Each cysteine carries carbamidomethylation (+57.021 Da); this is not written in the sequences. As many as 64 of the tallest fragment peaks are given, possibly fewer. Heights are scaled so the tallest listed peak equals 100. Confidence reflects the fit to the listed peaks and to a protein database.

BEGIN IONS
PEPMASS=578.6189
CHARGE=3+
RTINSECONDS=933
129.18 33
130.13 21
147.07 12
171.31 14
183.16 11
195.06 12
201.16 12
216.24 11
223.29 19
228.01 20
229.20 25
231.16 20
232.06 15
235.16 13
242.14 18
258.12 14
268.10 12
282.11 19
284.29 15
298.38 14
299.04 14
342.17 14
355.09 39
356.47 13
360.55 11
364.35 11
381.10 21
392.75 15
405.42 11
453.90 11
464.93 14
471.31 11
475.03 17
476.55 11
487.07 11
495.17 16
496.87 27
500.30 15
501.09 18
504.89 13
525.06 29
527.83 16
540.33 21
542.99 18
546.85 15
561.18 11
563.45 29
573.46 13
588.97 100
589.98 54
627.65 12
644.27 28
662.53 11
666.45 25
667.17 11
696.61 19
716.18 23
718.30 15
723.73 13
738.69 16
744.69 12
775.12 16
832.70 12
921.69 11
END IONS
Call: EAVEEPSSKDVMEKR (very strong)
Modified residues: none
Calculated mass: 1732.8302 Da
Precursor mass error: +2.7 ppm
Share of listed intensity explained: 19%
Bonds covered: 5 of 14
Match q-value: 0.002
Measured neutral mass: 1732.835 Da
Order not shown by the fragments: E1-A2, V3-E5, P6-S7, S8-D10, M12-R15
Peak annotations: b2 201.16, b3-H2O or y4 2+ 282.11, y8 2+ 496.87, y9 2+ or b5-H2O 540.33, y4 563.45, y10 2+ 588.97, y5 662.53

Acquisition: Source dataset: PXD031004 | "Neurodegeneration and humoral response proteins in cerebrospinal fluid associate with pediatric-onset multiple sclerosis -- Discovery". The sample analysed here came from Homo sapiens. Sample details: material: cerebrospinal fluid; time: first demyelinating attack. Protease used: trypsin. Measurements were performed with Orbitrap Fusion as the instrument. Low-resolution MS/MS; allow 0.5 m/z on fragment masses.